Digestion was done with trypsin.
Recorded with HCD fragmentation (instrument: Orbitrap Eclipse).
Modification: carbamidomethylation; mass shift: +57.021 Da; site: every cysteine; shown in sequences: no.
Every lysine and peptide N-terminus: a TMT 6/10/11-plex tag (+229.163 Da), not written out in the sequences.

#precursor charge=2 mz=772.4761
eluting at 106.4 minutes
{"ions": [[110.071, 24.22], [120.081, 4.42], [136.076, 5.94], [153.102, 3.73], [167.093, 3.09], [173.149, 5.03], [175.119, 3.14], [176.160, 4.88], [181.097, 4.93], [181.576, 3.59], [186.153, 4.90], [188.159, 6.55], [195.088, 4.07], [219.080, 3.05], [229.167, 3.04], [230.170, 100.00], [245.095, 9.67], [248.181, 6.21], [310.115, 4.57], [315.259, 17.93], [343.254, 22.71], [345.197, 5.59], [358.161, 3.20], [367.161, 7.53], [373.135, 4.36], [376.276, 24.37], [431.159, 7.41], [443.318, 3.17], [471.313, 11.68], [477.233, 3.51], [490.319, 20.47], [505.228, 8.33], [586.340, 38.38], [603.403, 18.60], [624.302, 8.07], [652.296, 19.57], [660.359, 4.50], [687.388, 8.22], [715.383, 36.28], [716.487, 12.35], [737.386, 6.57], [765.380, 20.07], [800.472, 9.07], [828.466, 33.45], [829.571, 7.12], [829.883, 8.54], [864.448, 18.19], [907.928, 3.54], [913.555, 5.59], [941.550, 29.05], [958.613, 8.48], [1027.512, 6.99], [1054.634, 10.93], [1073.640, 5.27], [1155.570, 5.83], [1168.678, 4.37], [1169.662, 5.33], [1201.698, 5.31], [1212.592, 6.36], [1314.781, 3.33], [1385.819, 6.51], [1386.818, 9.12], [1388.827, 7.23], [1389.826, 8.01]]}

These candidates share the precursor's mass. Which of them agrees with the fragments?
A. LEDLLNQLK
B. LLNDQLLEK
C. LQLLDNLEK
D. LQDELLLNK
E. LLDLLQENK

Pick D, LQDELLLNK.

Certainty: high, 99%
Peak identities:
- 230.170: cleaved tag
- 315.259: a1
- 343.254: b1
- 358.161: int DEL
- 373.135: int QDE
- 376.276: y1
- 443.318: a2
- 471.313: b2
- 490.319: y2
- 586.340: b3
- 603.403: y3
- 687.388: a4
- 715.383: b4
- 716.487: y4
- 800.472: a5
- 828.466: b5
- 829.571: y5
- 913.555: a6
- 941.550: b6
- 958.613: y6
- 1054.634: b7
- 1073.640: y7
- 1168.678: b8
- 1201.698: y8